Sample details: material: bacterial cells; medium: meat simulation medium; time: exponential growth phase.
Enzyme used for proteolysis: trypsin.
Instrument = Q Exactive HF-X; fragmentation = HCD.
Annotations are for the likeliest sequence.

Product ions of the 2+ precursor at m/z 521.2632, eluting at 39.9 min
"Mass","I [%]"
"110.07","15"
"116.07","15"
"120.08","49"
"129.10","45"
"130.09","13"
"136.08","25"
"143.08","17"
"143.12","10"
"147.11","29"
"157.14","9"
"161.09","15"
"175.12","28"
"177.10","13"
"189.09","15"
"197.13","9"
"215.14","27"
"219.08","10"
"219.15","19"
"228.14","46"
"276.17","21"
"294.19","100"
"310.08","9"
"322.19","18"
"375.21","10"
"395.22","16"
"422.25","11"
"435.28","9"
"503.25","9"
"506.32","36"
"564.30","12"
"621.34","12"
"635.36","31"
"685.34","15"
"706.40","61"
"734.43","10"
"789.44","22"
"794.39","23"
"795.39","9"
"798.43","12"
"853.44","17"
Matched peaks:
mz,ion
175.12,y1 +R
322.19,y2 +F
435.28,y3 +I
506.32,y4 +A
635.36,y5 +E
706.40,y6 +A
853.44,y7 +M[Oxidation]
189.09,b2 +ST
789.44,y7-CH4SO
161.09,a2
120.08,imm F
Ranking:
#1 STM[Oxidation]AEAIFR: 0.99
Molecular formula: C44H72N12O15S
Monoisotopic mass: 1040.4961 Da
Intensity explained: 34%
Bond coverage: 7 of 8
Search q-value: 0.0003
Precursor neutral mass: 1040.512 Da